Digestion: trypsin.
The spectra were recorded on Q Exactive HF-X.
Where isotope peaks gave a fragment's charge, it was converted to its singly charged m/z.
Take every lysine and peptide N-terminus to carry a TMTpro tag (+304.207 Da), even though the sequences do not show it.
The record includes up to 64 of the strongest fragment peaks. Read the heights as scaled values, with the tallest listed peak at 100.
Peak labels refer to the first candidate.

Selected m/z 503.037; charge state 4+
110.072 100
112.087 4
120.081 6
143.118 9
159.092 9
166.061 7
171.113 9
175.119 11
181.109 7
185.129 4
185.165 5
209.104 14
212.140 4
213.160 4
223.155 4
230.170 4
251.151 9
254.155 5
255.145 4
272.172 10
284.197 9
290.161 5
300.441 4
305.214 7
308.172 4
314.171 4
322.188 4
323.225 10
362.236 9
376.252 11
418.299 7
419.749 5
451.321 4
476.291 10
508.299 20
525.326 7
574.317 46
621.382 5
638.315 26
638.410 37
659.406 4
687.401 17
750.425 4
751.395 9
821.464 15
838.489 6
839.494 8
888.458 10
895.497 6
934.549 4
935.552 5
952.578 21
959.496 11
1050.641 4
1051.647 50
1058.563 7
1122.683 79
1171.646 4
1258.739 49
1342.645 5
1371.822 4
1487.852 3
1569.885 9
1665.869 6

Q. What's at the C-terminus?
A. Arginine, written R.

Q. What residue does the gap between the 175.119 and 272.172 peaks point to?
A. The observed gap, 97.053, agrees with the residue mass of proline (P), 97.053.

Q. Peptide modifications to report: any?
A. Yes, it has oxidation on M2.

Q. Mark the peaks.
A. immonium H (110.07), immonium R-NH3 (112.09), int. AV-CO (143.12), int. AV (171.11), y1 (175.12), int. HA-CO (181.11), int. LA (185.13), int. VL-CO (185.17), int. HA (209.10), int. VL (213.16), int. LH-CO (223.16), int. LH (251.15), y2-NH3 (255.15), y2 (272.17), int. AVL (284.20), tag ion (305.21), int. HAV (308.17), int. LAE (314.17), int. LHA (322.19), b1 (376.25), y7(2+) (419.75), y8(2+) (476.29), y4-NH3 (508.30), y4 (525.33), b3-CH4SO (574.32), y5-NH3 (621.38), b3 (638.32), y5 (638.41), b4-CH4SO (687.40), y6-NH3 (750.43), b4 (751.40), y7-NH3 (821.46), y7 (838.49), b5 (888.46), b6-CH4SO (895.50), y8-NH3 (934.55), b6 (959.50), y9 (1050.64), b7 (1058.56), b8 (1171.65), y11 (1258.74), y12 (1371.82), y14-CH4SO (1569.89)

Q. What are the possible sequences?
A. AM[Oxidation]DLHAVLAELPRPR, secure

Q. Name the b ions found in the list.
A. b1, b3, b4, b5, b6, b7 and b8.

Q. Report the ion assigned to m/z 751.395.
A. The ion at m/z 751.395 is b4, corresponding to the first 4 residues (AMDL), charge 1+.

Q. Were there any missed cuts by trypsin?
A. Zero.